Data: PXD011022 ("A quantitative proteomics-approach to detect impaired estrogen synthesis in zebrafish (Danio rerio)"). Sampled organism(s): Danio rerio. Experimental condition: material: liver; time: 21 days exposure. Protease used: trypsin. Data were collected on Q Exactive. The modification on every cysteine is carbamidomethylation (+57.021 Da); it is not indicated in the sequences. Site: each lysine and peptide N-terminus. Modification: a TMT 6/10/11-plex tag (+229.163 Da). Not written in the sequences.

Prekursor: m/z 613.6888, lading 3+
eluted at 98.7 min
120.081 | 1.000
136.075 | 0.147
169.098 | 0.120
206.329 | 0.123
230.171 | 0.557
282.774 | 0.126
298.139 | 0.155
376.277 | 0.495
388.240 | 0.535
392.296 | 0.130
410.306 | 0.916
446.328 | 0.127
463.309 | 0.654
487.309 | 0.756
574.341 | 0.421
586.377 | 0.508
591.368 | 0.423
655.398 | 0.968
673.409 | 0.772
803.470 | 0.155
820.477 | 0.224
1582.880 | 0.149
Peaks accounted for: 376.277 is y1 +K; 463.309 is y2 +S; 591.368 is y3 +Q; 388.240 is b2 +SA; 487.309 is b3 +V; 586.377 is b4 +V; 673.409 is b5 +S; 820.477 is b6 +F; 574.341 is y3-NH3; 655.398 is b5-H2O; 120.081 is Imm-F; 230.171 is intact tag
Peptide: SAVVSFLSDIQSK, probability 99%
Mods: only the fixed ones; Elemental formula: C77[13C]8H141N17[15N]2O25; Calculated monoisotopic mass: 1838.0555 Da; Precursor mass error: -5.9 ppm; Intensity explained: 77%; Backbone bonds with an ion: 8 of 12; Measured neutral mass: 1838.045 Da